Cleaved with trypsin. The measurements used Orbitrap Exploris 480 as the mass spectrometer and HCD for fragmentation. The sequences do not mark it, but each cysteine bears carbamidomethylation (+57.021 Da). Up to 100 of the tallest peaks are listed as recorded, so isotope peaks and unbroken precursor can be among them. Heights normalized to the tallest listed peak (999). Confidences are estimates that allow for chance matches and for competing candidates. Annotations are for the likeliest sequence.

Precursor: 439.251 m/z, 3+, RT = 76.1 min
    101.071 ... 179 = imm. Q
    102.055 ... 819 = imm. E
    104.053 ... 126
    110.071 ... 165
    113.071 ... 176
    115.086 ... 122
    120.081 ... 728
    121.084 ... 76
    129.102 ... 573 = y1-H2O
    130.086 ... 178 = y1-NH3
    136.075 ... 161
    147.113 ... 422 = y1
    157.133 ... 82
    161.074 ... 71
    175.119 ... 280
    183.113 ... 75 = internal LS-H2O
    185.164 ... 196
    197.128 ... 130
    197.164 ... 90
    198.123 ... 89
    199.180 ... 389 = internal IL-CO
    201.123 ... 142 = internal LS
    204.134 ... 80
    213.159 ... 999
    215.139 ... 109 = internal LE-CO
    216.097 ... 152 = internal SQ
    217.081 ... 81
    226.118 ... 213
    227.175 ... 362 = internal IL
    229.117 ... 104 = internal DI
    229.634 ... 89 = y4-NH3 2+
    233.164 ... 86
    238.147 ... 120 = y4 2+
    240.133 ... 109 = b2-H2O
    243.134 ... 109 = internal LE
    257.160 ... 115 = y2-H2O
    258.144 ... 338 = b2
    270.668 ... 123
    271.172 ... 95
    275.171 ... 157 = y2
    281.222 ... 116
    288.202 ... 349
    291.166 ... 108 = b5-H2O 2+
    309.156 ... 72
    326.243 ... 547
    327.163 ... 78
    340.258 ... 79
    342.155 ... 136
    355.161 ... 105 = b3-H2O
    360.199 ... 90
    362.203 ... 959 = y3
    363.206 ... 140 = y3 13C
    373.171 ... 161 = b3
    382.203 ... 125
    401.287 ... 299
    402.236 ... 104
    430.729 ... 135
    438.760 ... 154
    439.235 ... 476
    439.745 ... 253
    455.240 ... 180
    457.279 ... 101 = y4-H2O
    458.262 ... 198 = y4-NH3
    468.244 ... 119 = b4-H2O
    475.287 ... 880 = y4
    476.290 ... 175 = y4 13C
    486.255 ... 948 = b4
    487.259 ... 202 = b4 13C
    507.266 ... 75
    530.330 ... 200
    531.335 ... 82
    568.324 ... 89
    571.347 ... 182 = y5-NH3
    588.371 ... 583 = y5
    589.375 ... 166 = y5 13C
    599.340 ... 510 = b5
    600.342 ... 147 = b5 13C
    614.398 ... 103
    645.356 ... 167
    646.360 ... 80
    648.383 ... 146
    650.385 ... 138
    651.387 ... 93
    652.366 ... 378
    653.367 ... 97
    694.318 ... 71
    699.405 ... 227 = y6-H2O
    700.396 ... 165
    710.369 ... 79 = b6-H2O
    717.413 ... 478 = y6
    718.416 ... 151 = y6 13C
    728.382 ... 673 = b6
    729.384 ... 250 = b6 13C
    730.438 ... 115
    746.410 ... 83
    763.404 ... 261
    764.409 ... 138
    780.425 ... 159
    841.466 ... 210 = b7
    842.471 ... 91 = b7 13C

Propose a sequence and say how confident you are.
{"KEDILELLSQK": "fairly confident"}
Probable co-eluting peptide: GFHLITDEIIR, charge 3, m/z 438.58; its peaks: 175.119 y1, 288.202 y2, 342.155 b3, 401.287 y3, 455.240 b4, 530.330 y4, 568.324 b5, 645.356 y5